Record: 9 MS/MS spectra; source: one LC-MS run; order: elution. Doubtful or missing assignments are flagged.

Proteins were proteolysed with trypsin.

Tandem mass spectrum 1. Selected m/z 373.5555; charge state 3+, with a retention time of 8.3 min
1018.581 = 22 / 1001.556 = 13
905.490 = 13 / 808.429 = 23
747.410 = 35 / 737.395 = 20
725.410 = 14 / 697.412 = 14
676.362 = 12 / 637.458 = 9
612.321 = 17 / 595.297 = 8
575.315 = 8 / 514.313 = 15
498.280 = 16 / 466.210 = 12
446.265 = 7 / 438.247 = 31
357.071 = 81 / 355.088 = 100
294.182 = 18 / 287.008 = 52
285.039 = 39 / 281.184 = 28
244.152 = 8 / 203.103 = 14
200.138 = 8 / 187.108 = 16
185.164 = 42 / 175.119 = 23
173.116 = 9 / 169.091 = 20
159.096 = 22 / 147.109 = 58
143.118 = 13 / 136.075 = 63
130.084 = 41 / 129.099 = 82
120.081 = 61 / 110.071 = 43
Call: LVPAGELPGHK at M+1
Estimated confidence: 0.70
Peak identities: 110.071 (immonium H) | 130.084 (y1-NH3) | 185.164 (a2) | 438.247 (y4) | 737.395 (y7) | 808.429 (y8) | 905.490 (y9)

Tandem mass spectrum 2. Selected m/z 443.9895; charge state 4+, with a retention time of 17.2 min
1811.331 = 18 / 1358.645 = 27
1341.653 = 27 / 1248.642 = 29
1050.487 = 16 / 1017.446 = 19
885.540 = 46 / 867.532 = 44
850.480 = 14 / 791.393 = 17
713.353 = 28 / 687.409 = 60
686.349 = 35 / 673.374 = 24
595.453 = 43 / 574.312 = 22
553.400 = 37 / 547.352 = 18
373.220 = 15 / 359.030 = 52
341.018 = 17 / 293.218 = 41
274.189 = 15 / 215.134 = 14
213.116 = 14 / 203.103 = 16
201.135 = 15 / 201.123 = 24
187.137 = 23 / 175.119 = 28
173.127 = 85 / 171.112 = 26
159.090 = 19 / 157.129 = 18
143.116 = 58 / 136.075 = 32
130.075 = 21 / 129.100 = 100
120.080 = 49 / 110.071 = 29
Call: AVLLQTLQDHNHEVR
Estimated confidence: 0.80
Peak identities: 110.071 (immonium H) | 143.116 (a2) | 171.112 (b2) | 175.119 (y1) | 274.189 (y2) | 791.393 (y6) | 867.532 (b8) | 1017.446 (y8-NH3) | 1358.645 (y11-H2O)

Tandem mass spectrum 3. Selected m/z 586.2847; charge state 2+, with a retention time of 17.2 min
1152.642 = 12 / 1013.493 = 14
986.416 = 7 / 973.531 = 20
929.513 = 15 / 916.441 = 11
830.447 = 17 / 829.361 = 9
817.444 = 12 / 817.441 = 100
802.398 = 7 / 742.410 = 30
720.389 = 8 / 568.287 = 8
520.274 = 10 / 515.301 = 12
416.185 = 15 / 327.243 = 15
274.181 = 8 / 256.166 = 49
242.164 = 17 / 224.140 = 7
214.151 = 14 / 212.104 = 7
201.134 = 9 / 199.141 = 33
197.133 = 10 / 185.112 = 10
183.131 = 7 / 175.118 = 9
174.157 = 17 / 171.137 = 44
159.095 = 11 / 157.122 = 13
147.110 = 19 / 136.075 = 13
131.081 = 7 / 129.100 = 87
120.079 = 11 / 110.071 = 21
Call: SAPNYLDTYK
Estimated confidence: 0.85
Modified residues: none
Peak identities: 131.081 (a2) | 136.075 (immonium Y) | 147.110 (y1) | 802.398 (y6) | 916.441 (y7) | 1013.493 (y8)

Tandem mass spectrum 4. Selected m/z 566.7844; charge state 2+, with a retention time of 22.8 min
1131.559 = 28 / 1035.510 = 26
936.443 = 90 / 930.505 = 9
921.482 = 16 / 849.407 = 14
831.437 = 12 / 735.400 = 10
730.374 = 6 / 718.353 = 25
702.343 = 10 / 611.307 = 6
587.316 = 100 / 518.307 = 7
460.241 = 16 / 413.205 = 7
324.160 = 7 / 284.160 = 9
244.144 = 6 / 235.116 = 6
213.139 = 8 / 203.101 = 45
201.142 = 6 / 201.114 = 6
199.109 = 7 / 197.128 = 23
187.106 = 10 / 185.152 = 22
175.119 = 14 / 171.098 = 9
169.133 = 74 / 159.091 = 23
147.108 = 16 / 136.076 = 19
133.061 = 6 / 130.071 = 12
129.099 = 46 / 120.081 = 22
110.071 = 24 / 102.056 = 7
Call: PVSFDPESVR
Estimated confidence: 0.99
Modified residues: none
Peak identities: 102.056 (immonium E) | 120.081 (immonium F) | 169.133 (a2) | 175.119 (y1) | 187.106 (VS internal) | 197.128 (b2) | 284.160 (b3) | 413.205 (PESV internal) | 587.316 (y5) | 702.343 (y6) | 849.407 (y7) | 936.443 (y8) | 1035.510 (y9)

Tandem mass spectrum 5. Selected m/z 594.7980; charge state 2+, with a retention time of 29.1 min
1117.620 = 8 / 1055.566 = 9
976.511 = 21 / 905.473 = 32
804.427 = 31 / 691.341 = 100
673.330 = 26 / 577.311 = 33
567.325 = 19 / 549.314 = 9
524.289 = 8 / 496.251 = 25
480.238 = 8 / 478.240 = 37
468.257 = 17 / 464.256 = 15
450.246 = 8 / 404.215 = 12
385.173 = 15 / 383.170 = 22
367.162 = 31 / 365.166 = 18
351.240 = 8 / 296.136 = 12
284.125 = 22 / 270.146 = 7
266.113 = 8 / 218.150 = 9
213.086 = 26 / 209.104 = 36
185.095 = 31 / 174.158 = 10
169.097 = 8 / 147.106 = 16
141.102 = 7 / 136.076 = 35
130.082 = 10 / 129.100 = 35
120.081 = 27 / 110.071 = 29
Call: DPATLPW[+3.9949]GAEK
Estimated confidence: 0.85
Modified residues: oxidation to kynurenine on W7
Peak identities: 141.102 (PA-CO internal) | 169.097 (PA internal) | 185.095 (a2) | 213.086 (b2) | 266.113 (b3-H2O) | 270.146 (PAT internal) | 284.125 (b3) | 367.162 (b4-H2O) | 385.173 (b4) | 404.215 (y4) | 673.330 (y6-H2O) | 691.341 (y6) | 804.427 (y7) | 905.473 (y8) | 976.511 (y9)

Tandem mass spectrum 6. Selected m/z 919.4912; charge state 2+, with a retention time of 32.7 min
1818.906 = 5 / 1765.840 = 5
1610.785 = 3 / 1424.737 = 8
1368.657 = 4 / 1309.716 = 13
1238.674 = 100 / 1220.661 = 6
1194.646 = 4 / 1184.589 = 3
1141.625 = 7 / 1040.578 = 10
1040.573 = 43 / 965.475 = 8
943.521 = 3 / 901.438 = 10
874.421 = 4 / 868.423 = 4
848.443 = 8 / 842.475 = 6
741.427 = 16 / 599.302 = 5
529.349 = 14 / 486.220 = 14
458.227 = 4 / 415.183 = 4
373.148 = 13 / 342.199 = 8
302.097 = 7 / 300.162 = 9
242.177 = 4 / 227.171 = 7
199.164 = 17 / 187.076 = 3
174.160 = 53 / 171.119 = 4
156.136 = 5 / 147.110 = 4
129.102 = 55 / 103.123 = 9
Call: LIDADAPTPTTPDGVVVR at M+1
Estimated confidence: 0.99
Modified residues: none
Peak identities: 227.171 (b2) | 302.097 (DAD internal) | 342.199 (b3) | 415.183 (IDAD internal) | 529.349 (y5) | 599.302 (b6) | 741.427 (y7) | 842.475 (y8) | 943.521 (y9) | 1040.573 (y10) | 1141.625 (y11) | 1220.661 (y12-H2O) | 1238.674 (y12) | 1309.716 (y13) | 1424.737 (y14) | 1610.785 (y16)

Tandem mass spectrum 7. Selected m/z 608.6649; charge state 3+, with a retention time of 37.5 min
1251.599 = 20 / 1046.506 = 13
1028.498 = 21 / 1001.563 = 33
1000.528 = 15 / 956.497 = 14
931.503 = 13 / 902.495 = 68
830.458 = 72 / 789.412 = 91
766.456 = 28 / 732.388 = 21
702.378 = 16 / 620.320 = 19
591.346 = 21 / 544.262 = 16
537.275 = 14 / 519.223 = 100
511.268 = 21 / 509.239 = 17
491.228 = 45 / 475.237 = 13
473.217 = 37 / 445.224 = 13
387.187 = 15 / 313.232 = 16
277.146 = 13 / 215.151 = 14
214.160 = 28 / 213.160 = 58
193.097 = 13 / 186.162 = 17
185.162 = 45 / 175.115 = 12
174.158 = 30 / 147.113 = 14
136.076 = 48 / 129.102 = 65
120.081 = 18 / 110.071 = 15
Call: KMESLLSLENSLMISK at M+1
Estimated confidence: 0.70
Peak identities: 129.102 (y1-H2O) | 147.113 (y1) | 591.346 (y5) | 702.378 (b6) | 789.412 (b7) | 902.495 (b8)

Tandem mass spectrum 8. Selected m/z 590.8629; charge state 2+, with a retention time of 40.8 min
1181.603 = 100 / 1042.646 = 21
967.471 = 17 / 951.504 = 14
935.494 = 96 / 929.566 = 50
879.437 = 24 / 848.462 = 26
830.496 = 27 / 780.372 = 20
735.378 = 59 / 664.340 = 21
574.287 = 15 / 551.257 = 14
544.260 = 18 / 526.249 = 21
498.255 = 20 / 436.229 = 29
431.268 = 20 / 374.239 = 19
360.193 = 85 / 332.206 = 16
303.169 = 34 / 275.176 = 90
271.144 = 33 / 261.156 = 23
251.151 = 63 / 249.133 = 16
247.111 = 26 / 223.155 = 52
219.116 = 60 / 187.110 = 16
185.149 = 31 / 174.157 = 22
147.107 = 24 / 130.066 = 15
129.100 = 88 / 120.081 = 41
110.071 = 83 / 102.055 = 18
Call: HLVTLLELGGK at M+1
Estimated confidence: 0.99
Modified residues: none
Peak identities: 102.055 (immonium E) | 110.071 (immonium H) | 129.100 (y1-H2O) | 187.110 (y2-NH3) | 223.155 (a2) | 251.151 (b2) | 261.156 (y3) | 332.206 (b3-H2O) | 374.239 (y4) | 830.496 (y8) | 929.566 (y9) | 1042.646 (y10)

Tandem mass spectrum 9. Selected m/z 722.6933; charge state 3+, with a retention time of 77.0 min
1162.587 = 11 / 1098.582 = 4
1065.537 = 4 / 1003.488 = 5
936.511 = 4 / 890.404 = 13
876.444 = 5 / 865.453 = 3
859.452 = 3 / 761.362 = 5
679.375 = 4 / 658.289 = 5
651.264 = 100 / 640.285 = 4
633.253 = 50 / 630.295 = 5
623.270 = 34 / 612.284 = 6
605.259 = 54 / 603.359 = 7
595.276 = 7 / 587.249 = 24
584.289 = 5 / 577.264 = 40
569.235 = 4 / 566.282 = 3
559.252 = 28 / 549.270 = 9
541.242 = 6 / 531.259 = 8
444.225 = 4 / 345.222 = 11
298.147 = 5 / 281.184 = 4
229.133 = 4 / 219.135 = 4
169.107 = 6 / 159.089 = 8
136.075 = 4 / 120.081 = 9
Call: HFTFLDEIPAEFDPLM[+15.9949]VK at M+1
Estimated confidence: 0.75
Competing matches: HFTFLDEIPAEFDP[+15.9949]LMVK at M+1 (0.05)
Peak identities (first sequence): 120.081 (immonium F) | 603.359 (y5) | 761.362 (b6) | 865.453 (y7) | 890.404 (b7) | 1003.488 (b8) | 1065.537 (y9) | 1098.582 (y10-CH4SO) | 1162.587 (y10)